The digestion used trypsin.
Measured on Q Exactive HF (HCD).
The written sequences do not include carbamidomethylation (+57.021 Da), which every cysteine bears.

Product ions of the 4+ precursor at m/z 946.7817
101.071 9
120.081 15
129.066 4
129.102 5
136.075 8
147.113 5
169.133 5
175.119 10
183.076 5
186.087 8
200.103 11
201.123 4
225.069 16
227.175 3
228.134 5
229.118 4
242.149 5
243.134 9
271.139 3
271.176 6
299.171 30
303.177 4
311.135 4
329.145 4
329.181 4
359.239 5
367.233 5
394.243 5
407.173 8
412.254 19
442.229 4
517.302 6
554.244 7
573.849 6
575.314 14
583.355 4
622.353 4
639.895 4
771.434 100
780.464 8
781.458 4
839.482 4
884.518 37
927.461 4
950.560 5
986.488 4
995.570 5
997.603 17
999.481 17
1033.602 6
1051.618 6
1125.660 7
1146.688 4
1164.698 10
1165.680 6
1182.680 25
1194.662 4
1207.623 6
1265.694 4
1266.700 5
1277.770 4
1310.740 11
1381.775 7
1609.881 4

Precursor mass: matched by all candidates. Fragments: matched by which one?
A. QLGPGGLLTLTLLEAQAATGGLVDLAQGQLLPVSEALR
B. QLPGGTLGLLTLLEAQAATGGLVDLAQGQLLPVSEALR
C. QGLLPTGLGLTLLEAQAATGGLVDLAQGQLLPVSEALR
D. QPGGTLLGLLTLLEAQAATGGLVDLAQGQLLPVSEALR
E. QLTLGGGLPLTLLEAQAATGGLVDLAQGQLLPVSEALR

C: QGLLPTGLGLTLLEAQAATGGLVDLAQGQLLPVSEALR.

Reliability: firm, 99%
Marked peaks: a(1) (101.07), y(1) (175.12), b(2) (186.09), AQ internal (200.10), DL-CO internal (201.12), LL internal (227.18), GLG internal (228.13), DL internal (229.12), QL internal (242.15), LE internal (243.13), AQA internal (271.14), a(3) (271.18), b(3) (299.17), EAQ-H2O internal (311.14), EAQ internal (329.15), y(6)-NH3++ (329.18), y(3) (359.24), b(4)-H2O (394.24), b(4) (412.25), LEAQ internal (442.23), y(5) (575.31), y(7) (771.43), b(8) (780.46), y(8) (884.52), b(10) (950.56), y(9) (997.60), b(11)-H2O (1033.60), b(11) (1051.62), y(10) (1125.66), b(12)-H2O (1146.69), b(12) (1164.70), y(11) (1182.68), b(13) (1277.77), y(12) (1310.74), y(13) (1381.78), y(15) (1609.88)